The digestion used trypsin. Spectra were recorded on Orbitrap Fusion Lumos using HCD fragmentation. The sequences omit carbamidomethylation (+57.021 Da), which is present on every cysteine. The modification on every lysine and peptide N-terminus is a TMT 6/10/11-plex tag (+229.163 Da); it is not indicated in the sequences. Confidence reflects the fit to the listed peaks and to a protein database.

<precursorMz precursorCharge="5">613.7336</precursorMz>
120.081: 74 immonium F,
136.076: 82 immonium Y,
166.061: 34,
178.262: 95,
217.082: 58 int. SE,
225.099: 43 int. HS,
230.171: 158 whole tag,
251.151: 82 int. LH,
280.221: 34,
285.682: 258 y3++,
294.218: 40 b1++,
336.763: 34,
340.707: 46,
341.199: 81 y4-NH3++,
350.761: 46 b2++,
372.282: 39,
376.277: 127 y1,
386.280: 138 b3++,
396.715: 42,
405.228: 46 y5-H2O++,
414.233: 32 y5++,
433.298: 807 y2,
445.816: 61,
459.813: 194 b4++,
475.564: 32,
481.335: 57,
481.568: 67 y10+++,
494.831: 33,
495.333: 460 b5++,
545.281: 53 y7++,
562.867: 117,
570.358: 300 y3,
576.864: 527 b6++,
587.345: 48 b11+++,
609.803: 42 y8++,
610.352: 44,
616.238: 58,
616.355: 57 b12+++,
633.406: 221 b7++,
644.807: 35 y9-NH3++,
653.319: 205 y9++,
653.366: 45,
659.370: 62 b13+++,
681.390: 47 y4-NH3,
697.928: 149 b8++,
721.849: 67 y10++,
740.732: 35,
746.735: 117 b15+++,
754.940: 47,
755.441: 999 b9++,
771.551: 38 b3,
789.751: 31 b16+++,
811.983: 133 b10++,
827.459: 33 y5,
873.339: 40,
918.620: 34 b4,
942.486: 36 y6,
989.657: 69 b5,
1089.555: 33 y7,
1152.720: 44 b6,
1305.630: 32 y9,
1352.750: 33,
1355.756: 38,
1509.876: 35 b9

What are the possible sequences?
KLAFAYLEDLHSEFDEQHGK (confident, 99%)

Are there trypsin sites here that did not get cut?
Total missed: 1 (after K1).

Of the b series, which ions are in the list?
b1, b2, b3, b4, b5, b6, b7, b8, b9, b10, b11, b12, b13, b15 and b16.